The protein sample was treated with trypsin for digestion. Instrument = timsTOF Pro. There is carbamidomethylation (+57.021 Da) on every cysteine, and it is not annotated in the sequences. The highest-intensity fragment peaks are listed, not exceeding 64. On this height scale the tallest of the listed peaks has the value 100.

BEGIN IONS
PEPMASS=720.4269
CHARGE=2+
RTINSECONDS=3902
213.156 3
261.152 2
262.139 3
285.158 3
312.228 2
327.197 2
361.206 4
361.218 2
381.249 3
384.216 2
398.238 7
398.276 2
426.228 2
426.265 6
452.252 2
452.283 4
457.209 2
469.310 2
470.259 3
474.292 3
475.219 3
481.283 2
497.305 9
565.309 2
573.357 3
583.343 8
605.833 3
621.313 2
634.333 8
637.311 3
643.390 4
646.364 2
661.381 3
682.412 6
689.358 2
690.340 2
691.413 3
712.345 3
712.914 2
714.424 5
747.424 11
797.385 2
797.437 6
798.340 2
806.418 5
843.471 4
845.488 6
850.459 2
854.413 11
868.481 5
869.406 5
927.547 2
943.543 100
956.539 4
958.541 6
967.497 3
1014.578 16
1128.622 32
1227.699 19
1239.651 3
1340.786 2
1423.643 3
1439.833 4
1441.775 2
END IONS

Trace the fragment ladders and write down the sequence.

For precursor m/z 720.4269 and charge 2+: neutral mass 1438.839 Da.

y series from the C-terminal end, starting value H2O + H+ (19.018):
y2 262.139: +243.121 = a gap, perhaps D + K, or R + S
y3 361.206: +99.067 = V
y4 474.292: +113.086 = L/I
y5 573.357: +99.065 = V
y7 747.424: +174.067 = a gap consistent with S + S
y9 943.543: +196.119 = a gap, perhaps P + V
y10 1014.578: +71.035 = A
y11 1128.622: +114.044 = N
y12 1227.699: +99.077 = V
y13 1340.786: +113.087 = L/I
From the end of the y ladder to the whole peptide (MH+): 99.06 = V

Start at 1.007 (a proton) and follow the b series from the N-terminus:
b2 213.156: +212.149 = a gap, perhaps L/I + V
b3 312.228: +99.072 = V
b4 426.265: +114.037 = N
b5 497.305: +71.040 = A

These steps get as far as VLVNA<196.119><174.067>VLV<243.121>, leaving the gaps open. Mass does not tell L from I, so L stands for either.

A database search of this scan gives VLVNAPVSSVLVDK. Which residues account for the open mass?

Gap 196.119 -> PV (196.121)
Gap 174.067 -> SS (174.064)
Gap 243.121 -> DK (243.122)
Its calculated mass is 1438.840 Da, and the precursor gives 1438.839.

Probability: 0.99
Assigned peaks:
ion	m/z
y2	262.139
y3	361.206
y4	474.292
y5	573.357
y7	747.424
y9	943.543
y10	1014.578
y11	1128.622
y12	1227.699
y13	1340.786
b2	213.156
b3	312.228
b4	426.265
b5	497.305
y12-NH3++	605.833
b9-NH3	850.459
a4	398.276
a5	469.310
parent	1439.833
int. LVNA	398.238
int. PVSSV	470.259
int. PVSSVL	583.343
Further peaks fit a co-eluting peptide: EVVM[+15.9949]LGYGSMIAR (2+), giving b4 475.219, y6 634.333, y8 854.413, y9 967.497